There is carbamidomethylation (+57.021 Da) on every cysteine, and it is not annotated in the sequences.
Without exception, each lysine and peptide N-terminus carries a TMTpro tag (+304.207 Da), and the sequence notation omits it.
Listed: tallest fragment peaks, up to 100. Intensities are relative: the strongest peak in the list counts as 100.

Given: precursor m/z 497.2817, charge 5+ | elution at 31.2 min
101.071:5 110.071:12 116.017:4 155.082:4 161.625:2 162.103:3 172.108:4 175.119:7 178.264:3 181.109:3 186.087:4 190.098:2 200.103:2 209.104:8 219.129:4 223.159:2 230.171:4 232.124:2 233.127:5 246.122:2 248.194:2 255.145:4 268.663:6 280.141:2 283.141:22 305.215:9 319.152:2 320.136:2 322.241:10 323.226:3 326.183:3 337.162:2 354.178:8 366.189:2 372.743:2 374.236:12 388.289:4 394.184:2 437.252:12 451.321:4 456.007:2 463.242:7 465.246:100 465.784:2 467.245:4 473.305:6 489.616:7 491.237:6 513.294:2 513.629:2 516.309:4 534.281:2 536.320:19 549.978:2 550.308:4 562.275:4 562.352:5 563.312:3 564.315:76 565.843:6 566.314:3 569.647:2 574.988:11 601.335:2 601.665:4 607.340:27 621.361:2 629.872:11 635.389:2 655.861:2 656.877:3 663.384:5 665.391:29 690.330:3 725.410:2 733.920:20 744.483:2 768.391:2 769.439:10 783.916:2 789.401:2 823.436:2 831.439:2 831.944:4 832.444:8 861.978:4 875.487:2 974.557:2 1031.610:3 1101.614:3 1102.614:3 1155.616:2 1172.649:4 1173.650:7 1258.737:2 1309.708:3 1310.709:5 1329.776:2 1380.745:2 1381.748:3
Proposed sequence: CVVPGQAHAQVTWHKR
Est. probability: 99%
Modifications: only the fixed ones; Molecular formula: C98[13C]14H178N30[15N]4O27S; Explained intensity: 71%; Bond coverage: 13 of 15; Source protein: Basement membrane-specific heparan sulfate proteoglycan core protein (Hspg2, Q05793); Organism: Mus musculus; Residues the ladder does not order: G5-Q6, H14-K15
Marked peaks: 175.119 [y1 +R]; 744.483 [y3 +HK]; 372.743 [y3(2+)]; 465.784 [y4(2+) +W]; 1031.610 [y5 +T]; 516.309 [y5(2+)]; 565.843 [y6(2+) +V]; 1258.737 [y7 +Q]; 629.872 [y7(2+)]; 1329.776 [y8 +A]; 665.391 [y8(2+)]; 733.920 [y9(2+) +H]; 489.616 [y9(3+)]; 769.439 [y10(2+) +A]; 513.294 [y10(3+)]; 861.978 [y12(2+) +GQ]; 574.988 [y12(3+)]; 607.340 [y13(3+) +P]; 465.246 [b1 +C]; 564.315 [b2 +V]; 663.384 [b3 +V]; 621.361 [y7-17(2+)]; 656.877 [y8-17(2+)]; 725.410 [y9-17(2+)]; 437.252 [a1]; 536.320 [a2]; 635.389 [a3]; 155.082 [PG internal]; 172.108 [QA-28 internal]; 181.109 [AH-28 internal]; 186.087 [GQ internal]; 200.103 [QA internal]; 209.104 [AH internal]; 280.141 [AHA internal]; 283.141 [PGQ internal]; 337.162 [QAH internal]; 354.178 [PGQA internal]; 394.184 [GQAH internal]; 491.237 [PGQAH internal]; 562.275 [PGQAHA internal]; 101.071 [Q immonium]; 110.071 [H immonium]; 305.215 [cleaved tag]; 513.629 [y10(3+) 13C]

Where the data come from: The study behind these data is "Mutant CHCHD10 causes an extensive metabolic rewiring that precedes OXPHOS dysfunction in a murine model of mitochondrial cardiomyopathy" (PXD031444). Organism(s): Mus musculus. Experimental condition: material: heart. Proteolysis was carried out with trypsin. Precursors were fragmented using HCD; instrument: Orbitrap Fusion Lumos.